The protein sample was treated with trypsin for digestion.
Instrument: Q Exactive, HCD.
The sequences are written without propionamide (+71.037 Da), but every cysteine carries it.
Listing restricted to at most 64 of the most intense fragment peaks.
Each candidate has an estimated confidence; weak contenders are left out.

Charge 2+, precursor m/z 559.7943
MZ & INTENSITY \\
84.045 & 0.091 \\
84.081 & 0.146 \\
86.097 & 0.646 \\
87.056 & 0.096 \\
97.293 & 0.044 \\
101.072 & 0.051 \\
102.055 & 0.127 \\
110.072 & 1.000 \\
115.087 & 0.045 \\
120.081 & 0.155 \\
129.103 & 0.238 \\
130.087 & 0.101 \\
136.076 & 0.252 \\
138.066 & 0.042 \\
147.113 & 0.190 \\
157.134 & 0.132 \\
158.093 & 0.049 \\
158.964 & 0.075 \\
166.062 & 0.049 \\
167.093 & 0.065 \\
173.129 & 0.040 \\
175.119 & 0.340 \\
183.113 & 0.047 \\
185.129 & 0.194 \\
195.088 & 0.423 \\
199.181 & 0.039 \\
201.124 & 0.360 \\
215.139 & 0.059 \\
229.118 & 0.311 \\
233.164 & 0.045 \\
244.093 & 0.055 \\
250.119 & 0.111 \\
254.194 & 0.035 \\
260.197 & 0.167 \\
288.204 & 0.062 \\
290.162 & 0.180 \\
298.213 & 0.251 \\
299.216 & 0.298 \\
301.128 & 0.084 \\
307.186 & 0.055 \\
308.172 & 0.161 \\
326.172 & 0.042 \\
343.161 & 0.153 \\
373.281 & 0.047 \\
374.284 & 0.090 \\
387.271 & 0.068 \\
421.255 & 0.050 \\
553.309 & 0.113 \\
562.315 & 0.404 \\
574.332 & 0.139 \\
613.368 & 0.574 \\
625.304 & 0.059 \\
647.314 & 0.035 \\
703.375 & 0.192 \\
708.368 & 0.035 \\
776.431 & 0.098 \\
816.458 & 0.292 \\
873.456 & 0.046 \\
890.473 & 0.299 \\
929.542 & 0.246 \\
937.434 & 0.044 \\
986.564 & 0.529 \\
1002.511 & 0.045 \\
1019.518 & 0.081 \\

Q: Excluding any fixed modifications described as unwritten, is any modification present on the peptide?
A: No, none.

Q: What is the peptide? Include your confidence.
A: {"VENYPEVIR": "99%"}

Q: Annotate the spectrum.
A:
- 84.045: immonium E-H2O
- 86.097: immonium L/I
- 87.056: immonium N
- 102.055: immonium E
- 136.076: immonium Y
- 158.093: y1-NH3+
- 175.119: y1+
- 201.124: a2+
- 229.118: b2+
- 288.204: y2+
- 307.186: y5++
- 326.172: int(PEV)
- 343.161: b3+
- 387.271: y3+
- 613.368: y5+
- 776.431: y6+
- 890.473: y7+
- 1019.518: y8+

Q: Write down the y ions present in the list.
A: y1, y2, y3, y5, y6, y7 and y8.

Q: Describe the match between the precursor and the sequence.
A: Calculated m/z 559.7957 implies an error of -2.4 ppm.

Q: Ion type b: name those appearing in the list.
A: b2 and b3.